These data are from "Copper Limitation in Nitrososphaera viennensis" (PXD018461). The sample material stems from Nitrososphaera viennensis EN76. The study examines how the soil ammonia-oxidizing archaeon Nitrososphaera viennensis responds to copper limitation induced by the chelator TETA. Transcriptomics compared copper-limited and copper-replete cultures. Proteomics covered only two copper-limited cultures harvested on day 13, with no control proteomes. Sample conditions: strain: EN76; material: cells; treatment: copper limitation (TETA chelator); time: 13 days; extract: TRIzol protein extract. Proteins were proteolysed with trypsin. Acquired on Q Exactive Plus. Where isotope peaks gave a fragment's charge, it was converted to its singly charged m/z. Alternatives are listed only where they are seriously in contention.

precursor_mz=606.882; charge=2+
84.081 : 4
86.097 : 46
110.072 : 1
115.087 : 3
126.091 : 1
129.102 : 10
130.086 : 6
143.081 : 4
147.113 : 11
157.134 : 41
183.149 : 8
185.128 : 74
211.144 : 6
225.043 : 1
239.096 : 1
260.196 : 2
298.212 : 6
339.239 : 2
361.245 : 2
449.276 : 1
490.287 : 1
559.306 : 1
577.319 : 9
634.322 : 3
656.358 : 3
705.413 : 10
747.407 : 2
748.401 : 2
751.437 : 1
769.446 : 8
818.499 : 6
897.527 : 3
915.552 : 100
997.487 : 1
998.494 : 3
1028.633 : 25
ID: AILPLKSETLK (confident, 99%)
Modifications: none
Molecular formula: C56H101N13O16
Calculated mass: 1211.7489 Da
Bond coverage: 9 of 10
Species: Nitrososphaera viennensis
Observed mass: 1211.749 Da
Annotation: immonium K-NH3 84.08, immonium L/I 86.10, y1-H2O+ 129.10, y1-NH3+ 130.09, y1+ 147.11, a2+ 157.13, int(LP-CO) 183.15, b2+ 185.13, int(LP) 211.14, y2+ 260.20, b3+ 298.21, int(PLK) 339.24, y3+ 361.25, y8-H2O++ 449.28, y4+ 490.29, y5-H2O+ 559.31, y5+ 577.32, int(PLKSET) 656.36, y6+ 705.41, y7+ 818.50, y8+ 915.55, y9+ 1028.63